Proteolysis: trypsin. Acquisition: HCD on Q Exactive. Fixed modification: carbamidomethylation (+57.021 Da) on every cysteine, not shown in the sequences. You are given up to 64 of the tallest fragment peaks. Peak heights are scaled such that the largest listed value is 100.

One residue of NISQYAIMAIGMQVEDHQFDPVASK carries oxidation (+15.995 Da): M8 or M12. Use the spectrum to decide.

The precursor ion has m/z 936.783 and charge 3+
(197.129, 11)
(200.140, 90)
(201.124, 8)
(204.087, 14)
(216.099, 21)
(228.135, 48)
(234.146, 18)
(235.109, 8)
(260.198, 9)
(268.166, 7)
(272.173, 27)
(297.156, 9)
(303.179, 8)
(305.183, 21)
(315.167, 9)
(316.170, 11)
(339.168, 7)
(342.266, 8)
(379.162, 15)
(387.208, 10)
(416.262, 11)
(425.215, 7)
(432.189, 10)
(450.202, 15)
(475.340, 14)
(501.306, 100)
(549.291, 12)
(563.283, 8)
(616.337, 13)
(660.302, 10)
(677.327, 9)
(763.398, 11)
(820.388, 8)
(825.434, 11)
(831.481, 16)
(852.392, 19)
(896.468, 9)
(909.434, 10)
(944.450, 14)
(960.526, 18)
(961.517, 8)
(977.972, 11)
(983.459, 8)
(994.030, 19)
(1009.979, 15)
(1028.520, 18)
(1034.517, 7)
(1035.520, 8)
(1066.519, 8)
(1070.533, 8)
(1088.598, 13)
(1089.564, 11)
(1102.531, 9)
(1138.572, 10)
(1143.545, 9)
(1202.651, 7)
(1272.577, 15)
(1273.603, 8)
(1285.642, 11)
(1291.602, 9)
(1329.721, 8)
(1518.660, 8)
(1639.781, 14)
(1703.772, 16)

Checked against y15++ at 852.392, y17++ at 944.450 and y15 at 1703.772: M12 fits, no fit for M8. M12 is the modified position, so the peptide reads NISQYAIMAIGM[Oxidation]QVEDHQFDPVASK.

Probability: 99%
Matched peaks: 234.146 is y2 | 305.183 is y3 | 501.306 is y5 | 616.337 is y6 | 763.398 is y7 | 1028.520 is y9 | 1143.545 is y10 | 1272.577 is y11 | 1703.772 is y15 | 852.392 is y15++ | 944.450 is y17++ | 1009.979 is y18++ | 1066.519 is y19++ | 228.135 is b2 | 315.167 is b3 | 677.327 is b6 | 1639.781 is y15-CH4SO | 820.388 is y15-CH4SO++ | 977.972 is y18-CH4SO++ | 1034.517 is y19-CH4SO++ | 297.156 is b3-H2O | 425.215 is b4-H2O | 660.302 is b6-NH3 | 200.140 is a2 | 197.129 is int(PV) | 201.124 is int(IS) | 216.099 is int(SQ) | 235.109 is int(YA) | 268.166 is int(PVA) | 316.170 is int(AIM) | 379.162 is int(SQY) | 387.208 is int(AIMA) | 432.189 is int(GM[Oxidation]QV) | 450.202 is int(SQYA)